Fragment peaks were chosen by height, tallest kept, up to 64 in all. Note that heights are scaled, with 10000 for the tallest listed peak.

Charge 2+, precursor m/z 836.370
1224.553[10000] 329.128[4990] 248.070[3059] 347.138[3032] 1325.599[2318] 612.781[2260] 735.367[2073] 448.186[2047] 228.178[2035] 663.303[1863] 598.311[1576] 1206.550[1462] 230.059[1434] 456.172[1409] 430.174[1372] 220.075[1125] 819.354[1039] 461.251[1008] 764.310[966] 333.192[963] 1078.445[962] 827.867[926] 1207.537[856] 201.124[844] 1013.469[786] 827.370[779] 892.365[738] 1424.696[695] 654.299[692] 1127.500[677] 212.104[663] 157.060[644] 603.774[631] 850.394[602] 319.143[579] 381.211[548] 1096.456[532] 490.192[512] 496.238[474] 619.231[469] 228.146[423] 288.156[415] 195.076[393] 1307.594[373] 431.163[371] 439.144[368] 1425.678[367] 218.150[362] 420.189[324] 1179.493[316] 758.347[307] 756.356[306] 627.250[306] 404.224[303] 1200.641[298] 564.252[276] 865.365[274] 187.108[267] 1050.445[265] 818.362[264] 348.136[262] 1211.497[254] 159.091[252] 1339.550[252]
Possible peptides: {"C(+57.02)SVTPNYDHHGAWK": "secure, 99%"}
Modified residues: carbamidomethylation on C1
Monoisotopic mass: 1670.7260 Da
Bonds covered: 11 of 13
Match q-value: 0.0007
Neutral mass: 1670.725 Da
Termini: one end was not made by the enzyme
Order taken from the database: G11-A12, W13-K14
What each peak is: y2 (333.19); y4 (461.25); y5 (598.31); y6 (735.37); y7 (850.39); y8 (1013.47); y9 (1127.50); y9++ (564.25); y10 (1224.55); y10++ (612.78); y11 (1325.60); y11++ (663.30); y13++ (756.36); b2 (248.07); b3 (347.14); b4 (448.19); b10 (1211.50); b12 (1339.55); y10-H2O (1206.55); y10-NH3 (1207.54); y10-H2O++ (603.77); y11-H2O (1307.59); y11-H2O++ (654.30); b2-H2O (230.06); b3-H2O (329.13); b4-H2O (430.17); a2 (220.08); a3 (319.14); a4 (420.19); prec-H2O++ (827.37); internal SV (187.11); internal VT (201.12); internal PN (212.10); internal SVT (288.16); internal PNYD (490.19); internal PNYDH (627.25); internal PNYDHH (764.31); W immonium (159.09); prec-H2O++ isotope (827.87)

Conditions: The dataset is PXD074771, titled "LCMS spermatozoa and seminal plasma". Source organism: Equus caballus. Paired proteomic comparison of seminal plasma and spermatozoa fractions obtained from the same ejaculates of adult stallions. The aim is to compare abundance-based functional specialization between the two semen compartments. Conditions of this sample: material: seminal plasma. Protease for the digest: trypsin. Tandem mass spectra were obtained on Q Exactive HF by means of HCD fragmentation.